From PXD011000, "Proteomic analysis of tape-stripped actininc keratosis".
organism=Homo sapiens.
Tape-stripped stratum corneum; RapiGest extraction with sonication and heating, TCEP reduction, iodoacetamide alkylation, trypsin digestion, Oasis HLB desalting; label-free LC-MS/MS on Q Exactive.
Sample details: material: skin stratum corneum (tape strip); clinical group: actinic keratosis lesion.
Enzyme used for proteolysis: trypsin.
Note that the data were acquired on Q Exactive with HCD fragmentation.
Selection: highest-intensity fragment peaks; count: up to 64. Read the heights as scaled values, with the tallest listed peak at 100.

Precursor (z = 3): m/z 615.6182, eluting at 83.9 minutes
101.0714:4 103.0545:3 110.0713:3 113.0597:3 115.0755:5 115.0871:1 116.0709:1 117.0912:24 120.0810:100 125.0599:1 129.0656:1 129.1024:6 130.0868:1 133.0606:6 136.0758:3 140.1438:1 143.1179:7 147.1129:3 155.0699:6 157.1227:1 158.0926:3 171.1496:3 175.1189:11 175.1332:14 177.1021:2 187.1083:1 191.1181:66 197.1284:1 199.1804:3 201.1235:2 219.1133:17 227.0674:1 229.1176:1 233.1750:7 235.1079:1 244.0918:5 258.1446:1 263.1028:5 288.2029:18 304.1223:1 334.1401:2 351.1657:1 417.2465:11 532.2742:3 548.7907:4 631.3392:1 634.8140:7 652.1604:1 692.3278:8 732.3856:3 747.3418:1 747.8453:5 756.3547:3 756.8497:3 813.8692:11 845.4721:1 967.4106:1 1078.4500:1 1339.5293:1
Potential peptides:
1. AFDQDGDGH[Carbamidomethyl]ITVDELR (moderate)
Measured neutral mass: 1843.833 Da
Matched peaks:
immonium Q	101.0714
immonium H	110.0713
immonium F	120.0810
y1-NH3+	158.0926
y1+	175.1189
a2+	191.1181
internal TV	201.1235
b2+	219.1133
internal FD-CO	235.1079
internal DQ	244.0918
internal FD	263.1028
y2+	288.2029
b3+	334.1401
y3+	417.2465
y4+	532.2742
y9++	548.7907
y5+	631.3392
y11++	634.8140
y12++	692.3278
y6+	732.3856
y13-NH3++	747.8453
y13++	756.3547
y13++ isotope	756.8497
y14++	813.8692
y7+	845.4721